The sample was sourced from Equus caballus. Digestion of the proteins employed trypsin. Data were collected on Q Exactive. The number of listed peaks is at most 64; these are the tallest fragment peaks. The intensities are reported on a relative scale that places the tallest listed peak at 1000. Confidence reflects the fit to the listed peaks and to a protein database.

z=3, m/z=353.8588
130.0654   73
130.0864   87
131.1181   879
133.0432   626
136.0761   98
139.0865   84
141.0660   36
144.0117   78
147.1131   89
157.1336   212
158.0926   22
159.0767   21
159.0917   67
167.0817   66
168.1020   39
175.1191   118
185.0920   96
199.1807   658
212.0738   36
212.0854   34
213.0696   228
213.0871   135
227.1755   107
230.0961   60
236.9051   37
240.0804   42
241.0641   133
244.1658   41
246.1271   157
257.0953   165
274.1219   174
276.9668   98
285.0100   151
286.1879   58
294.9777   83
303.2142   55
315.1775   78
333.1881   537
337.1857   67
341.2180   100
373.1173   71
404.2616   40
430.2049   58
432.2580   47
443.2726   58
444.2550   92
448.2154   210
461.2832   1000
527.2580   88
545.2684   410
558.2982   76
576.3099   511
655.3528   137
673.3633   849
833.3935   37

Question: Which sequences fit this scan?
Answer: LLC(+57.02)PDGTRK [99%]

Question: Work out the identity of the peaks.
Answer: 130.0864 y1-NH3 | 133.0432 imm C(cam) | 141.0660 internal GT-H2O | 147.1131 y1 | 159.0767 internal GT | 185.0920 internal PD-CO | 199.1807 a2 | 213.0871 internal PD | 227.1755 b2 | 246.1271 internal LC(+57.02)-CO | 274.1219 internal LC(+57.02) | 286.1879 y2-NH3 | 303.2142 y2 | 315.1775 internal GTR | 337.1857 y6++ | 373.1173 internal C(+57.02)PD | 404.2616 y3 | 430.2049 internal DGTR | 443.2726 y4-H2O | 444.2550 y4-NH3 | 461.2832 y4 | 527.2580 internal PDGTR | 558.2982 y5-H2O | 576.3099 y5 | 655.3528 y6-H2O | 673.3633 y6 | 833.3935 y7

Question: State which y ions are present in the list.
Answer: y1, y2, y3, y4, y5, y6 and y7.

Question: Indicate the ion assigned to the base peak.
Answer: The peak at m/z 461.2832 is the ion y4, which here means the last 4 residues (GTRK), charge 1+.

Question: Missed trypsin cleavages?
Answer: 1 (after R8).

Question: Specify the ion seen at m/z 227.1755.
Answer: m/z 227.1755 is identified as b2, representing the first 2 residues (LL), charge 1+.